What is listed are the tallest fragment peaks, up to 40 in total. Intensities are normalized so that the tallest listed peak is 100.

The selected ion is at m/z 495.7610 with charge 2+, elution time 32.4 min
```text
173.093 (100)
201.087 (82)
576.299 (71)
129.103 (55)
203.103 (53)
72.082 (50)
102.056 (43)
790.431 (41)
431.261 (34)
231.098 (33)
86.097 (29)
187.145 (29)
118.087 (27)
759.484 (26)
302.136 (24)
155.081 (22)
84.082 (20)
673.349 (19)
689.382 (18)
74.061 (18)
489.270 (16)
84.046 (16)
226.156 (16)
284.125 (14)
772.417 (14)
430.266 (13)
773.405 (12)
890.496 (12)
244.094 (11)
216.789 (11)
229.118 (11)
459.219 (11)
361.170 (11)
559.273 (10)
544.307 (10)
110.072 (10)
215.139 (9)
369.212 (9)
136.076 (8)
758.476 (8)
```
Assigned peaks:
y1: 118.087
y3: 361.170
y4: 489.270
y5: 576.299
y6: 689.382
y7: 790.431
b2: 201.087
b3: 302.136
y2-H2O: 229.118
y5-NH3: 559.273
y7-H2O: 772.417
y7-NH3: 773.405
b3-H2O: 284.125
a2: 173.093
internal TL-CO: 187.145
internal ET-CO: 203.103
internal TL: 215.139
internal ET: 231.098
internal NE: 244.094
internal TLSK: 430.266
internal SKNE: 459.219
imm V: 72.082
imm T: 74.061
imm E-H2O: 84.046
imm K-NH3: 84.082
imm L/I: 86.097
imm E: 102.056
Call: AETLSKNEV - 99%
Mods: none | Chemical formula: C41H71N11O17 | Theoretical neutral mass: 989.5029 Da | Matched intensity: 77% | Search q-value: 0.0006 | Source protein: Brefeldin A-inhibited guanine nucleotide-exchange protein 1 (ARFGEF1, Q9Y6D6) | Residues: 304-312 | Organism: Homo sapiens | Observed mass: 989.507 Da

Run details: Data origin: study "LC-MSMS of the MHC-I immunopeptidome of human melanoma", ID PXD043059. The biological source of the sample is Homo sapiens. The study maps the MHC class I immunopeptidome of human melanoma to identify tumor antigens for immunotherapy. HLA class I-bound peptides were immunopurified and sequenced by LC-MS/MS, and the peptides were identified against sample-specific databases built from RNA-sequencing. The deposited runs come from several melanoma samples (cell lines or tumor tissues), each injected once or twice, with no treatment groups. Experimental condition: extract: MHC class I immunoprecipitated peptides. Enzyme: none (no digestion step). The instrument was orbitrap.